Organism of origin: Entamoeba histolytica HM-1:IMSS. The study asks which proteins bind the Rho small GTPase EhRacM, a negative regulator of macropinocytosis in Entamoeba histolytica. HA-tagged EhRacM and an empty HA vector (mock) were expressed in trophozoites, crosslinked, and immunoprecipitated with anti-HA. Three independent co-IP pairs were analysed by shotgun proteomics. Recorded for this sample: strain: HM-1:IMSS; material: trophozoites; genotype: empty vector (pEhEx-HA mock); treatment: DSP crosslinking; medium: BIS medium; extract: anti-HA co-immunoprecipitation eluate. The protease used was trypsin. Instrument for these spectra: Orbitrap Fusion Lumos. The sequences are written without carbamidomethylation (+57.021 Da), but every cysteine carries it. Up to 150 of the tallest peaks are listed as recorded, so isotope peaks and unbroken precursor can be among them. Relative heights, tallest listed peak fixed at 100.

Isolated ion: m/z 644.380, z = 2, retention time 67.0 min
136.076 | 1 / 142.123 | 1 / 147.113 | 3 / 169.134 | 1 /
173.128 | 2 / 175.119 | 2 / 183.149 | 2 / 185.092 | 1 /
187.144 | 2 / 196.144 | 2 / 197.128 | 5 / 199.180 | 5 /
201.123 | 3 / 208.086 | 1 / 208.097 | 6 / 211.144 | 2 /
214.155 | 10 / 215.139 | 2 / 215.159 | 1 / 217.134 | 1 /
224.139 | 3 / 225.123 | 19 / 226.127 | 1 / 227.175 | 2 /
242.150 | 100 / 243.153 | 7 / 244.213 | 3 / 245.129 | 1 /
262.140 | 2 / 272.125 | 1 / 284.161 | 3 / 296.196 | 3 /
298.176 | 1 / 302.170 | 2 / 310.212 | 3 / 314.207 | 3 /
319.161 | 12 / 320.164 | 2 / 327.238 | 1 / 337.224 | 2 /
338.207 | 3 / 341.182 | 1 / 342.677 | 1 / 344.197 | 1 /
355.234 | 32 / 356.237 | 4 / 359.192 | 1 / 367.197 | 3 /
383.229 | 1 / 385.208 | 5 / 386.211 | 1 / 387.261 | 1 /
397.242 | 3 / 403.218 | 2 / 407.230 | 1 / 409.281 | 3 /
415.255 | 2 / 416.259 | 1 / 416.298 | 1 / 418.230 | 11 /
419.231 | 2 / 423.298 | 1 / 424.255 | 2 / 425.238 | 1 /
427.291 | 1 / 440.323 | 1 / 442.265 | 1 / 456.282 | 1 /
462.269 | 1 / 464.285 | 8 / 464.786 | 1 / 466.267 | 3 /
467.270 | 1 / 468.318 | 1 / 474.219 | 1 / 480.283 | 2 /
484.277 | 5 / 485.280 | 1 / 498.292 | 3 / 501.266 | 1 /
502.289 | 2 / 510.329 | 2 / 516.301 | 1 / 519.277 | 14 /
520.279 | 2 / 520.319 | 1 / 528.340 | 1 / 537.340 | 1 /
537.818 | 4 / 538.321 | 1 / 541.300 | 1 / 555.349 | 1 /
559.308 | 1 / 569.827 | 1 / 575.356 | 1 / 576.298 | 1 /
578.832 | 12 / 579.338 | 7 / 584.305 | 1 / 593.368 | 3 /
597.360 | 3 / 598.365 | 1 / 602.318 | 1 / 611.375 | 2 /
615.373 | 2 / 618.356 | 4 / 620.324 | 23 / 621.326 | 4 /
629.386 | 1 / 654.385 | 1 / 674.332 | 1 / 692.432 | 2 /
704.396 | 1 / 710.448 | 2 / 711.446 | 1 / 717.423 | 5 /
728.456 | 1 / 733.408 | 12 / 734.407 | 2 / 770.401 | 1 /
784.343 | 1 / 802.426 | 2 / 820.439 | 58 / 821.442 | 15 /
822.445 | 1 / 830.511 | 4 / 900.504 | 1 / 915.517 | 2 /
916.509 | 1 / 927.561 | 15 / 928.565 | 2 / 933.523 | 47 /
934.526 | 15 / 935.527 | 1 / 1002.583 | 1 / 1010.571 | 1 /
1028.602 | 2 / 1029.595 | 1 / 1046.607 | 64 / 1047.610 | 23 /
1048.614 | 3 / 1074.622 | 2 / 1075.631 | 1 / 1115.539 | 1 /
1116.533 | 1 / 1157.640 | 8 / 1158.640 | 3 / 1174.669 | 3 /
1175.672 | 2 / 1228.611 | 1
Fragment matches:
147.113 → y1
262.140 → y2
319.161 → y3
418.230 → y4
519.277 → y5
620.324 → y6
733.408 → y7
820.439 → y8
933.523 → y9
1046.607 → y10
1174.669 → y11
242.150 → b2
355.234 → b3
468.318 → b4
555.349 → b5
501.266 → y5-H2O
602.318 → y6-H2O
802.426 → y8-H2O
915.517 → y9-H2O
1028.602 → y10-H2O
1157.640 → y11-NH3
578.832 → y11-H2O 2+
224.139 → b2-H2O
225.123 → b2-NH3
337.224 → b3-H2O
338.207 → b3-NH3
537.340 → b5-H2O
214.155 → a2
327.238 → a3
440.323 → a4
173.128 → internal IS-CO
199.180 → internal LI-CO
201.123 → internal IS
227.175 → internal LI
272.125 → internal VGD
284.161 → internal SIT-H2O
296.196 → internal LIS-H2O
302.170 → internal SIT
314.207 → internal LIS
359.192 → internal TTVG
403.218 → internal SITT
415.255 → internal ISIT
427.291 → internal LISI
442.265 → internal QLIS
215.159 → a2 M+1
226.127 → b2-NH3 M+1
243.153 → b2 M+1
320.164 → y3 M+1
356.237 → b3 M+1
416.259 → internal ISIT M+1
419.231 → y4 M+1
520.279 → y5 M+1
579.338 → y11-H2O 2+ M+1
621.326 → y6 M+1
734.407 → y7 M+1
821.442 → y8 M+1
822.445 → y8 M+2
934.526 → y9 M+1
935.527 → y9 M+2
1047.610 → y10 M+1
1048.614 → y10 M+2
1158.640 → y11-NH3 M+1
Top candidate: IQLISITTVGDK
Posterior probability: 99%
Calculated monoisotopic mass: 1286.7446 Da | Share of listed intensity explained: 77% | Bonds covered: 11 of 11 | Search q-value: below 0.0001 | Organism: Entamoeba histolytica | Measured neutral mass: 1286.745 Da
Apparently also in the isolation window: LTFPLVSDIKR, charge 2, m/z 644.89; its peaks: y1 175.119, b2 215.139, y3 416.298, y5 618.356, y6 717.423, y7 830.511, y8 927.561, y10 1175.672